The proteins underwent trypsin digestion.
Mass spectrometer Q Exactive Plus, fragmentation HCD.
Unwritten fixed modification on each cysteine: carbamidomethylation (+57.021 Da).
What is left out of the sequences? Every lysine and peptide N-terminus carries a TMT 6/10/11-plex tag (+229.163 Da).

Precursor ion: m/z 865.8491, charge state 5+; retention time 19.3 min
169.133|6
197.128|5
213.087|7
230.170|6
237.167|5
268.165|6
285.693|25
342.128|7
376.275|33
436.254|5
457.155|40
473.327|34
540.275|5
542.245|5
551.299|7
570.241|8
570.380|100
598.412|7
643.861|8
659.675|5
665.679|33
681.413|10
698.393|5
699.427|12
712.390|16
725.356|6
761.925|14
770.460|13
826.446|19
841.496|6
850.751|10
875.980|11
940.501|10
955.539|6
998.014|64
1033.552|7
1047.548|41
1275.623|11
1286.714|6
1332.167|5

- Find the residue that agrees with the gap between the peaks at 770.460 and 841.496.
  The separation is 71.036, consistent with alanine (A) at residue mass 71.037.

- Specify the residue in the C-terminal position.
  K (lysine).

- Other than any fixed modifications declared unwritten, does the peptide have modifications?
  The answer is no.

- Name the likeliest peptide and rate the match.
  LLAAHTQNAHHVEVEDVPDEDLPAPVASNANAAEPPK (secure)

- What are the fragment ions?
  y1 at 376.275, y2 at 473.327, y2++ at 237.167, y3 at 570.380, y3++ at 285.693, y4 at 699.427, y5 at 770.460, y6 at 841.496, y7 at 955.539, b4 at 598.412, b10 at 1286.714, b10++ at 643.861, b11++ at 712.390, b12++ at 761.925, b13++ at 826.446, b13+++ at 551.299, b14++ at 875.980, b15++ at 940.501, b16++ at 998.014, b16+++ at 665.679, b17++ at 1047.548, b21++ at 1275.623, b21+++ at 850.751, b22++ at 1332.167, y4-H2O at 681.413, int. VP-CO at 169.133, int. VP at 197.128, int. PD at 213.087, int. APV at 268.165, int. PDE at 342.128, int. PAPVA at 436.254, int. PDED at 457.155, int. PVASNA at 540.275, int. PDEDL at 570.241, intact tag at 230.170

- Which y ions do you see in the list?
  y1, y2, y3, y4, y5, y6 and y7.

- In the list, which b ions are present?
  b4, b10, b11, b12, b13, b14, b15, b16, b17, b21 and b22.